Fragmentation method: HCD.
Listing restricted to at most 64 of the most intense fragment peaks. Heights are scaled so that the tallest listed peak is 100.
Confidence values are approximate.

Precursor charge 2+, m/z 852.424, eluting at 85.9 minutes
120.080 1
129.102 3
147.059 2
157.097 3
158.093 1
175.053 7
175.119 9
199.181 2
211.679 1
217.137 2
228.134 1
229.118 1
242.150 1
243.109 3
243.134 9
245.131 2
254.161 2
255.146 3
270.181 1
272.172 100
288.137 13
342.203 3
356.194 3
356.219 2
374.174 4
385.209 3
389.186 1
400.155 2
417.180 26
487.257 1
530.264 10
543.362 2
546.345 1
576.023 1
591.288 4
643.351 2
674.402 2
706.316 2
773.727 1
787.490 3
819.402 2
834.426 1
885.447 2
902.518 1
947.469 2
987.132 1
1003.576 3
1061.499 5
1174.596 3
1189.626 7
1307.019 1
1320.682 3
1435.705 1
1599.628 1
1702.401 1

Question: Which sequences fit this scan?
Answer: (+43.01)-MLELINQLDGFDPR (confidence 99%)

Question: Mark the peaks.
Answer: 120.080: immonium F; 147.059: a1; 158.093: y1-NH3; 175.053: b1; 175.119: y1; 228.134: int(IN); 229.118: int(LD); 242.150: int(QL); 243.109: int(NQ); 243.134: int(LE); 254.161: y2-H2O; 255.146: y2-NH3; 272.172: y2; 288.137: b2; 356.194: int(INQ); 356.219: int(LEL); 389.186: a3; 417.180: b3; 530.264: b4; 591.288: y5; 643.351: b5; 706.316: y6; 819.402: y7; 885.447: b7; 1061.499: y9

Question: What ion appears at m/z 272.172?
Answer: m/z 272.172 represents y2, namely the last 2 residues (PR), charge 1+.

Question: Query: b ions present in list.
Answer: b1, b2, b3, b4, b5 and b7.

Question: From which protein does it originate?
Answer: 26S proteasome regulatory subunit 7 (PSMC2, P35998), residues 299 to 312.